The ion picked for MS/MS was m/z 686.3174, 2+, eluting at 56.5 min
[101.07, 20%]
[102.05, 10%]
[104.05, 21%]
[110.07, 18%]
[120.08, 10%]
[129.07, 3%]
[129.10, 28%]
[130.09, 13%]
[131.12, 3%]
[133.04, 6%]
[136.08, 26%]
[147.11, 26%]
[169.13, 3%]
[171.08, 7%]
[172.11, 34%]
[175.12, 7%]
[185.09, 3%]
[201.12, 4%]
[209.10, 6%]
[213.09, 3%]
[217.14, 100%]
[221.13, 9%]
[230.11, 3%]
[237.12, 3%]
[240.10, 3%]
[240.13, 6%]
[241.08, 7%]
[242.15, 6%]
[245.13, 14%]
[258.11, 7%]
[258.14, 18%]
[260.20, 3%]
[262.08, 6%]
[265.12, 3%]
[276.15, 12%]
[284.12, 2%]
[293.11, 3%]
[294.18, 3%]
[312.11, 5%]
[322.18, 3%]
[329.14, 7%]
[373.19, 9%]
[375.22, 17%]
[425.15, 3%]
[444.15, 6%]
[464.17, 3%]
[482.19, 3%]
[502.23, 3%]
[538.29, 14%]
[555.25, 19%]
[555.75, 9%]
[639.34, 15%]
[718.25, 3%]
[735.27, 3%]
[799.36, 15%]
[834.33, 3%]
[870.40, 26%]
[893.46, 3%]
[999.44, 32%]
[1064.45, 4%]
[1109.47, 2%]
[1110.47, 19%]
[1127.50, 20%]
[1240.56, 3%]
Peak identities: 147.11: y1+, 276.15: y2+, 375.22: y3+, 538.29: y4+, 639.34: y5+, 799.36: y6+, 870.40: y7+, 999.44: y8+, 1127.50: y9+, 245.13: b2+, 373.19: b3+, 502.23: b4+, 834.33: b7+, 129.10: y1-H2O+, 130.09: y1-NH3+, 258.14: y2-H2O+, 1109.47: y9-H2O+, 1110.47: y9-NH3+, 555.75: y9-NH3++, 555.25: b5-H2O+, 217.14: a2+, 230.11: int(QE-CO), 237.12: int(TY-CO), 240.10: int(QE-H2O), 242.15: int(IQ), 258.11: int(QE), 262.08: int(C[Carbamidomethyl]T), 265.12: int(TY), 329.14: int(QEA), 425.15: int(C[Carbamidomethyl]TY), 101.07: imm(Q), 102.05: imm(E), 104.05: imm(M), 133.04: imm(C(cam)), 136.08: imm(Y)
Candidates, best first:
- MIQEAC[Carbamidomethyl]TYVEK: almost certain
Modifications: carbamidomethylation on C6 | Molecular formula: C58H94N14O20S2 | Precursor error: -0.6 ppm | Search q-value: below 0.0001 | Taxon: Mytilus edulis | Precursor neutral mass: 1370.620 Da

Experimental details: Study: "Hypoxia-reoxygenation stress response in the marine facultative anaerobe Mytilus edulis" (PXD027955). Biological source: Mytilus edulis. Recorded for this sample: material: digestive gland mitochondria; extract: phosphoprotein enrichment; treatment: hypoxia-reoxygenation (10 min anoxia, 15 min reoxygenation). Peptides were generated by digestion with trypsin. MS used: Q Exactive.